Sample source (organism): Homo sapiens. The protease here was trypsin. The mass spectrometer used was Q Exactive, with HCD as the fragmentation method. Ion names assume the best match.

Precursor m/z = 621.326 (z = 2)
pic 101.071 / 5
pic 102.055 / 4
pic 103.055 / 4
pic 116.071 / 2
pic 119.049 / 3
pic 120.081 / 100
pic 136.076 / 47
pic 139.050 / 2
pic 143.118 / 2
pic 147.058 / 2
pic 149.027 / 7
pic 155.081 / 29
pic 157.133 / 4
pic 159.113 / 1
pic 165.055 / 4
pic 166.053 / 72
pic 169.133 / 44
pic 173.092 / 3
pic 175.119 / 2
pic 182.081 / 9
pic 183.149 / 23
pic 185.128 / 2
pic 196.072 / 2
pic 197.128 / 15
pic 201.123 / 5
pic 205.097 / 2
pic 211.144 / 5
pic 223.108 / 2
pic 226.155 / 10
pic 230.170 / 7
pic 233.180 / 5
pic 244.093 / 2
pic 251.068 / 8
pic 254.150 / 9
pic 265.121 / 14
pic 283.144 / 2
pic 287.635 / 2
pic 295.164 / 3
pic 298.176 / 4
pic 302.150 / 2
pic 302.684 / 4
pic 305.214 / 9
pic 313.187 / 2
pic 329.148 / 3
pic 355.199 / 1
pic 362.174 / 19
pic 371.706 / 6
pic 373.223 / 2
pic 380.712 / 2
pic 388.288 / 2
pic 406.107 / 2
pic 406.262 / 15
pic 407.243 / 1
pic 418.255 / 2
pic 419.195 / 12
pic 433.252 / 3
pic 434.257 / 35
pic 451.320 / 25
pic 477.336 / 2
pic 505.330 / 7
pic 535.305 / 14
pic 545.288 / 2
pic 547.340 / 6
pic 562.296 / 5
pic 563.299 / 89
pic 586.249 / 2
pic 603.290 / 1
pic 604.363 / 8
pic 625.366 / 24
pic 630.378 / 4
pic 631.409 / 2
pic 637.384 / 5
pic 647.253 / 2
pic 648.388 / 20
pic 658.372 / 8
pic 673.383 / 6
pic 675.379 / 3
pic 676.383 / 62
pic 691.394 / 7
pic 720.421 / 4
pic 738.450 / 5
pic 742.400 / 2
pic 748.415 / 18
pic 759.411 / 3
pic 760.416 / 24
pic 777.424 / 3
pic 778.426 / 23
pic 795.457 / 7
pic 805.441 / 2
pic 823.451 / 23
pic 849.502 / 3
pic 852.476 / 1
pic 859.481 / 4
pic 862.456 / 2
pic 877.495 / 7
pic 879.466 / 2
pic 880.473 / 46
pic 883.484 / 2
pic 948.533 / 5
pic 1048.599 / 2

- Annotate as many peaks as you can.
  102.055: imm. E, 120.081: imm. F, 155.081: GP internal, 166.053: y1, 169.133: PV-CO internal, 197.128: PV internal, 201.123: y2-CH4SO, 205.097: FG internal, 254.150: GPV internal, 265.121: y2, 298.176: y3-CH4SO, 302.150: FGP internal, 305.214: whole tag, 355.199: y4-CH4SO, 362.174: y3, 406.262: a1, 419.195: y4, 434.257: b1, 535.305: a2, 545.288: b2-H2O, 563.299: b2, 648.388: a3, 658.372: b3-H2O, 676.383: b3, 795.457: a4, 805.441: b4-H2O, 823.451: b4, 852.476: a5, 862.456: b5-H2O, 880.473: b5

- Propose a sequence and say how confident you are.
  - (tmtpro)-EEIFGPVM(ox), 99%